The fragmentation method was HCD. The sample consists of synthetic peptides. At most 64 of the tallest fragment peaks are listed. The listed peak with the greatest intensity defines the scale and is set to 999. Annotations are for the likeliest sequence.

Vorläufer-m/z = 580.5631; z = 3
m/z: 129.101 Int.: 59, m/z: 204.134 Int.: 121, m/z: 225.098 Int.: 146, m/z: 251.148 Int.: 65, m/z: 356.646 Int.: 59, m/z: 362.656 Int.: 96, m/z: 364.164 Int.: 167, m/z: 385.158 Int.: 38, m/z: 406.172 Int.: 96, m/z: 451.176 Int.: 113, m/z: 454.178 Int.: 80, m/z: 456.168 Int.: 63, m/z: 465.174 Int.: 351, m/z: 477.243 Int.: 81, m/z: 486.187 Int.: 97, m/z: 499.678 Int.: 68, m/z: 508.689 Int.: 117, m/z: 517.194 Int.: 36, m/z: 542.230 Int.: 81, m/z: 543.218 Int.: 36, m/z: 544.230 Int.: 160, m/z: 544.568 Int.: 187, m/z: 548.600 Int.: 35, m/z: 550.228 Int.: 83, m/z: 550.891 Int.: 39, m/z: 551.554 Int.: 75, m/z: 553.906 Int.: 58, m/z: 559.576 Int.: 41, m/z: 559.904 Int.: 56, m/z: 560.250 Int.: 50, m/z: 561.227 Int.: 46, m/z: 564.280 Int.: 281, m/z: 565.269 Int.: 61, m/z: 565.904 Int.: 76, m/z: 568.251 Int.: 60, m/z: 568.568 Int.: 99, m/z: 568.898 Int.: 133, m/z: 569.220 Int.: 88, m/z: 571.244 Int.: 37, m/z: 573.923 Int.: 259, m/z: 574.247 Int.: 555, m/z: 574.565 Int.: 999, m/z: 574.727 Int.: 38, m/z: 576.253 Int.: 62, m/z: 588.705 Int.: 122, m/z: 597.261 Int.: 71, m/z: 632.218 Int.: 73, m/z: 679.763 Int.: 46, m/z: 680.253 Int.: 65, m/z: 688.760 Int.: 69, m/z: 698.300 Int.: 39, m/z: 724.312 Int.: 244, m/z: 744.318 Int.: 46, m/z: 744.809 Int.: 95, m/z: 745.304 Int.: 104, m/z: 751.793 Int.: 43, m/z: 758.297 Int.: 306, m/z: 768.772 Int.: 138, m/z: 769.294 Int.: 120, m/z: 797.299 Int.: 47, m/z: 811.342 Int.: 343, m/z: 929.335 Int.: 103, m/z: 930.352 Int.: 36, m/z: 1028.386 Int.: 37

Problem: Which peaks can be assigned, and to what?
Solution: y1-H2O 129.10 | y2 204.13 | b2 225.10 | b6(2+) 356.65 | y6(2+) 362.66 | y3 364.16 | b7(2+) 385.16 | y7(2+) 406.17 | b8-H2O(2+) 456.17 | b8(2+) 465.17 | y4 477.24 | y8(2+) 486.19 | b9-H2O(2+) 499.68 | b9(2+) 508.69 | y14(3+) 551.55 | y5 564.28 | p-H2O(3+) 574.57 | b10(2+) 588.71 | b5 597.26 | b11(2+) 632.22 | b12-H2O(2+) 679.76 | b12-NH3(2+) 680.25 | b12(2+) 688.76 | y6 724.31 | y13(2+) 758.30 | b13(2+) 768.77 | b14(2+) 797.30 | y7 811.34 | b8 929.34 | y9 1028.39

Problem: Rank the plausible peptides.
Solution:
1) SHKEDDGC[Carbamidomethyl]SC[Carbamidomethyl]SIC[Carbamidomethyl]GK, secure, 99%